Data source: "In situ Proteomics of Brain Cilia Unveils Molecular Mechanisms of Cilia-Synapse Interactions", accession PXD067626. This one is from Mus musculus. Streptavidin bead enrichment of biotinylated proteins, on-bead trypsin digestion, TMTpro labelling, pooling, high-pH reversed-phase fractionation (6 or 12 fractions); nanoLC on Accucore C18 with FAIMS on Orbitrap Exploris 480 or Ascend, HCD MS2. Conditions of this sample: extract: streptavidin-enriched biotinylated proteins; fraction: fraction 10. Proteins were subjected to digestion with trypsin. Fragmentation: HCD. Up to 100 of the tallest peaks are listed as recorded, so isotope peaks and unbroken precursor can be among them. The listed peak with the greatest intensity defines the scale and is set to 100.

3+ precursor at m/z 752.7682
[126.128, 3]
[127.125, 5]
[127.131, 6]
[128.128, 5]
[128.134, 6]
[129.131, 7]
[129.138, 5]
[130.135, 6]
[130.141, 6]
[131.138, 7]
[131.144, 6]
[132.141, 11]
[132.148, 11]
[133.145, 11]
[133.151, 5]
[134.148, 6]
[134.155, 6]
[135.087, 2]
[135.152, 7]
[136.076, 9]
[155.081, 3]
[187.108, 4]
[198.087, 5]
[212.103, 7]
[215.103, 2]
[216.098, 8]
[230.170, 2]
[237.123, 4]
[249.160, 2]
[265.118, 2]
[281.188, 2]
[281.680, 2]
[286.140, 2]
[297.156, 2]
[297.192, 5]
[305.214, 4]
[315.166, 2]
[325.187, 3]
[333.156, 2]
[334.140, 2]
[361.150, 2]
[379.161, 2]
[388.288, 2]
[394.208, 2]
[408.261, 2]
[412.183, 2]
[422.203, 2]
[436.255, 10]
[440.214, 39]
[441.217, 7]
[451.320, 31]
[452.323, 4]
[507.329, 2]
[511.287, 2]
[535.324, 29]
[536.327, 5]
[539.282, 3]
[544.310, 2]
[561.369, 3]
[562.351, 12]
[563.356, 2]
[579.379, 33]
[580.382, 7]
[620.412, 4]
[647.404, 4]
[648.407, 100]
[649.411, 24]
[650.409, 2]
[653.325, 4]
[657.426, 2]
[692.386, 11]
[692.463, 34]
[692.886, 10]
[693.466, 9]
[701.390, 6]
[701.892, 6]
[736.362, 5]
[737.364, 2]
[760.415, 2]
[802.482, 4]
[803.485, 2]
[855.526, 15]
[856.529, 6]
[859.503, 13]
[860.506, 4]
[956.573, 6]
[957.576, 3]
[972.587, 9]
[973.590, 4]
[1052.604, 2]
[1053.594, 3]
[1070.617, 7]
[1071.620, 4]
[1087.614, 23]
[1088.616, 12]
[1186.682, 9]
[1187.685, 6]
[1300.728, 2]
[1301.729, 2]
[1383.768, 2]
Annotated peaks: 451.320 is y1; 579.379 is y2; 692.463 is y3; 855.526 is y4; 956.573 is y5; 1070.617 is y6; 436.255 is b1; 535.324 is b2; 648.407 is b3; 802.482 is b5; 859.503 is b6; 972.587 is b7; 1087.614 is b8; 1186.682 is b9; 1300.728 is b10; 561.369 is y2-18; 562.351 is y2-17; 281.680 is y2-17^2; 1052.604 is y6-18; 1053.594 is y6-17; 1383.768 is b11-18; 408.261 is a1; 507.329 is a2; 620.412 is a3; 155.081 is int. PG; 187.108 is int. DV-28; 198.087 is int. NT-18; 212.103 is int. PGG; 215.103 is int. DV; 216.098 is int. NT; 237.123 is int. TY-28; 265.118 is int. TY; 286.140 is int. GID; 297.156 is int. VNT-18; 315.166 is int. VNT; 325.187 is int. IPGG; 361.150 is int. NTY-18; 379.161 is int. NTY; 440.214 is int. PGGID; 539.282 is int. PGGIDV; 136.076 is Imm-Y; 305.214 is cleaved tag; 126.128 is reporter ion; 127.125 is reporter ion; 127.131 is reporter ion; 128.128 is reporter ion; 128.134 is reporter ion; 129.131 is reporter ion; 129.138 is reporter ion; 130.135 is reporter ion; 130.141 is reporter ion; 131.138 is reporter ion; 131.144 is reporter ion; 132.141 is reporter ion; 132.148 is reporter ion; 133.145 is reporter ion; 133.151 is reporter ion; 134.148 is reporter ion; 134.155 is reporter ion; 135.152 is reporter ion; 441.217 is int. PGGID iso1; 452.323 is y1 iso1; 536.327 is b2 iso1; 563.356 is y2-17 iso1; 580.382 is y2 iso1; 649.411 is b3 iso1; 650.409 is b3 iso2; 693.466 is y3 iso1; 803.485 is b5 iso1; 856.529 is y4 iso1; 860.506 is b6 iso1; 957.576 is y5 iso1; 973.590 is b7 iso1; 1071.620 is y6 iso1; 1088.616 is b8 iso1; 1187.685 is b9 iso1; 1301.729 is b10 iso1
Putative peptide: (+304.21)-MVIPGGIDVNTYLQK(+304.21) (99%)
Molecular formula: C90[13C]14H172N20[15N]4O28S
Precursor error: -0.8 ppm
Bond coverage: 13 of 14
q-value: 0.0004
Protein match: Dihydropyrimidinase-related protein 1 (Crmp1, P97427)
Residues: 64-78
Species: Mus musculus
Neutral mass: 2255.283 Da